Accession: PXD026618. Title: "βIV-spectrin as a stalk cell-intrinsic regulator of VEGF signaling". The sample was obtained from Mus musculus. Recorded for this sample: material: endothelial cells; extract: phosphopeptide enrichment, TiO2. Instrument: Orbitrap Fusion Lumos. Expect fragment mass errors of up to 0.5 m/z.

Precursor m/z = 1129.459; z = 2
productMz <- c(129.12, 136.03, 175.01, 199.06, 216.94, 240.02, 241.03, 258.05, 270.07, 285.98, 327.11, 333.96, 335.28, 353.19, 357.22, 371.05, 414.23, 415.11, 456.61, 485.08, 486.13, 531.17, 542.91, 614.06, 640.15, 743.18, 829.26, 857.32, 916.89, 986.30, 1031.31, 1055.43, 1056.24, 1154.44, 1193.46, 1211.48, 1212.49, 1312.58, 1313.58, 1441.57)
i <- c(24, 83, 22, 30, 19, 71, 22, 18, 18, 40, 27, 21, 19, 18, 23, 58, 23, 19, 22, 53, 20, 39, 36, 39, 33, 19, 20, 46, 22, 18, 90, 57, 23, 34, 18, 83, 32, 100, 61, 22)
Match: EQSSEASETGVS[Phospho]ENEENPVR, 95%
Elemental formula: C85H137N26O44P
Monoisotopic mass: 2256.9020 Da
Bond coverage: 7 of 19
Source protein: Sister chromatid cohesion protein PDS5 homolog A (Pds5a, Q6A026)
Species: Mus musculus
Residues the ladder does not order: E1-Q2, S3-S12, P18-V19
Peak annotations: 1312.58 y12-H3PO4 | 1211.48 y11-H3PO4 | 240.02 b2-H2O | 1313.58 y12-H3PO4 13C | 371.05 y3 | 1055.43 y9-H3PO4 | 485.08 y4 | 857.32 y7 | 614.06 y5 or b6-H2O | 542.91 b5-H2O | 1154.44 y10-H3PO4 | 1212.49 y11-H3PO4 13C | 327.11 b3-H2O | 1056.24 y9-H3PO4 13C | 414.23 b4-H2O | 1441.57 y13-H3PO4 | 175.01 y1 | 486.13 y4 13C | 743.18 y6 | 258.05 b2 | 986.30 y8 | 353.19 y3-H2O